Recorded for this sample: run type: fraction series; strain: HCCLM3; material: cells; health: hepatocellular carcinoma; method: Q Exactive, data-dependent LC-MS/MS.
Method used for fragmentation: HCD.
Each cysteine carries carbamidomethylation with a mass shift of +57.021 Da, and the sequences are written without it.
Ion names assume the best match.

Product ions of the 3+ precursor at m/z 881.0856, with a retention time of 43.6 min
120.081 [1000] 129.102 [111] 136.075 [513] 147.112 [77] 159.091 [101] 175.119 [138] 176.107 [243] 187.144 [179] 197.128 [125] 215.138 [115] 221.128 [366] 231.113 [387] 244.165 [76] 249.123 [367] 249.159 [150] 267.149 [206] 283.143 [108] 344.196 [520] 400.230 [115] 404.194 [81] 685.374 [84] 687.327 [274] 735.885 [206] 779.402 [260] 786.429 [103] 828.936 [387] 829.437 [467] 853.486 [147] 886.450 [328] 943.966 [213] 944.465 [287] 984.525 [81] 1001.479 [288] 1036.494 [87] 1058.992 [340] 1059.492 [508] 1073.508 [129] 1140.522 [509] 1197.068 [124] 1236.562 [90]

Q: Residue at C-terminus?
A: It is arginine (R).

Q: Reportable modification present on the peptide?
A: The answer is no.

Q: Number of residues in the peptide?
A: The peptide is 22 residues long.

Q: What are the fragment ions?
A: y1 +R (175.119), y3 +PQ (400.230), y5 +ER (685.374), y8 +GLE (984.525), y12(2+) (735.885), y13(2+) +S (779.402), y14(2+) +V (828.936), y15(2+) +D (886.450), y16(2+) +D (943.966), y17(2+) +D (1001.479), y18(2+) +D (1058.992), y19(2+) +Y (1140.522), y20(2+) +I (1197.068), b2 +FT (249.123), b2-18 (231.113), b3-18 (344.196), a2 (221.128), int(TI-28) (187.144), int(TI-18) (197.128), int(TI) (215.138), immonium F (120.081), immonium Y (136.075), y14(2+)+i (829.437), y16(2+)+i (944.465), y18(2+)+i (1059.492)

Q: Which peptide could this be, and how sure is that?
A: FTIYDDDDVSPFLEGLEERPQR
Probability: 99%

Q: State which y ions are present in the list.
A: y1, y3, y5, y8, y12, y13, y14, y15, y16, y17, y18, y19 and y20.